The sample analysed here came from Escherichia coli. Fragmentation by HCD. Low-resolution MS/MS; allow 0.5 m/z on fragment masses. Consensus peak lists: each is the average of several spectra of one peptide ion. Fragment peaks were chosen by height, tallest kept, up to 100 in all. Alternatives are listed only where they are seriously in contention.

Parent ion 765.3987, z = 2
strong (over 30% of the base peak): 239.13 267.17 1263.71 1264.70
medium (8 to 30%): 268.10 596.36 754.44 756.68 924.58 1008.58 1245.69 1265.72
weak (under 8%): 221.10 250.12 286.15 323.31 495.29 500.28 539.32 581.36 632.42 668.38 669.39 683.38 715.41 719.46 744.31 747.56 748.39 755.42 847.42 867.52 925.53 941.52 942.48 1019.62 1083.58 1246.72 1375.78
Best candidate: HEPELGLASGTDGL[Label:13C(6)]K
Assignment confidence: 99%
Alternatives: n/a
Modifications: a heavy SILAC label on L14 | Monoisotopic mass: 1528.7829 Da | Backbone bonds with an ion: 8 of 14
Ions assigned:
- y3, 323.31
- y5, 539.32
- y6, 596.36
- y7, 683.38
- y8, 754.44
- y9, 867.52
- y10, 924.58
- y13, 1263.71
- y13²⁺, 632.42
- b2, 267.17
- b8, 847.42
- y11-H2O, 1019.62
- y13-H2O, 1245.69
- y14-NH3, 1375.78
- b2-NH3, 250.12
- a2, 239.13
- precursor-H2O²⁺, 756.68
- y8+i, 755.42
- y10+i, 925.53